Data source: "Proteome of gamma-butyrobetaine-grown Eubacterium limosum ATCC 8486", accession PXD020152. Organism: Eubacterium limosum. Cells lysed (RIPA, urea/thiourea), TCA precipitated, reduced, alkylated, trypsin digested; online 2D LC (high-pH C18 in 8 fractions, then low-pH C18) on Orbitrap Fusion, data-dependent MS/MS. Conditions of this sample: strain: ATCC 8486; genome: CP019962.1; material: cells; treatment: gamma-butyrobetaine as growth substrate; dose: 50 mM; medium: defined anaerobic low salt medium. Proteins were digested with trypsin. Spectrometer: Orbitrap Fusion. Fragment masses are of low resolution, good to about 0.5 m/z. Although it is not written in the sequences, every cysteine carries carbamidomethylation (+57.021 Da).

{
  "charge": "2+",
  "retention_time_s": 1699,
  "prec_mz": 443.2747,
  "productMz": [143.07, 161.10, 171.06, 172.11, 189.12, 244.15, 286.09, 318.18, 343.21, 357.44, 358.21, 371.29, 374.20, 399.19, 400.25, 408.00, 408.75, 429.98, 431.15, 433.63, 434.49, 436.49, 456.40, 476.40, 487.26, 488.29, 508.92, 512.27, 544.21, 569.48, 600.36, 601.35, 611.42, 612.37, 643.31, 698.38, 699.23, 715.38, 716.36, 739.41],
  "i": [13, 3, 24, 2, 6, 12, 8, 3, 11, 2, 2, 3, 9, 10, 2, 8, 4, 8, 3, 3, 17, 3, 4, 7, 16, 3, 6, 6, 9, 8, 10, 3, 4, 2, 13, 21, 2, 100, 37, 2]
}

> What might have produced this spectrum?
AVDLINIK [secure, 99%]

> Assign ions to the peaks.
143.07,a2+
171.06,b2+
244.15,y4++
286.09,b3+
374.20,y3+
399.19,b4+
400.25,b4+ isotope
434.49,p-H2O++
487.26,y4+
488.29,y4+ isotope
512.27,b5+
600.36,y5+
601.35,y5+ isotope
698.38,y6-NH3+
699.23,y6-NH3+ isotope
715.38,y6+
716.36,y6+ isotope
739.41,b7+

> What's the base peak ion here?
The peak at m/z 715.38 is y6+: the last 6 residues (DLINIK), charge 1+.

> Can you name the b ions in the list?
b2, b3, b4, b5 and b7.